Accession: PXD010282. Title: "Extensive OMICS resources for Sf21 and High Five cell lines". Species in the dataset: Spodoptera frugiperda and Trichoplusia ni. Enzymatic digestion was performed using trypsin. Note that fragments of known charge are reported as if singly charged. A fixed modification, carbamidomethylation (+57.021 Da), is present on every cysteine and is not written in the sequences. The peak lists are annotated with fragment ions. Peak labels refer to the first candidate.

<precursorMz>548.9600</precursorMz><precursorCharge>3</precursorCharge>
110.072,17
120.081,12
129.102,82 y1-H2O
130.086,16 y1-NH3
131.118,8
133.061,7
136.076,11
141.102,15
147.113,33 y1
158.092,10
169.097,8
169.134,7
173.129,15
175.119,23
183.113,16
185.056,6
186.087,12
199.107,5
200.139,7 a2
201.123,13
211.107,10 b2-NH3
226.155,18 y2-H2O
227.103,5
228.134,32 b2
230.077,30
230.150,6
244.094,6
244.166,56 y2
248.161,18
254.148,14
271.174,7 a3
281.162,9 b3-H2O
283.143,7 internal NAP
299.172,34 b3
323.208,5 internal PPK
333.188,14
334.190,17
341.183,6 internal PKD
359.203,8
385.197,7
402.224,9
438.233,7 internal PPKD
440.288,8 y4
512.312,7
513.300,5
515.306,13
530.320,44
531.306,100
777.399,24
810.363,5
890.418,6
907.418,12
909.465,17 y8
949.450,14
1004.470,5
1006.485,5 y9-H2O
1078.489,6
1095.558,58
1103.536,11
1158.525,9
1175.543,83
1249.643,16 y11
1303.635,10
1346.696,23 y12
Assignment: INAPPKDPDEQPVPK - near certain
Formula: C73H117N19O24
Monoisotopic mass: 1643.8519 Da
Precursor error: +3.8 ppm
Cleavages seen: 7 of 14
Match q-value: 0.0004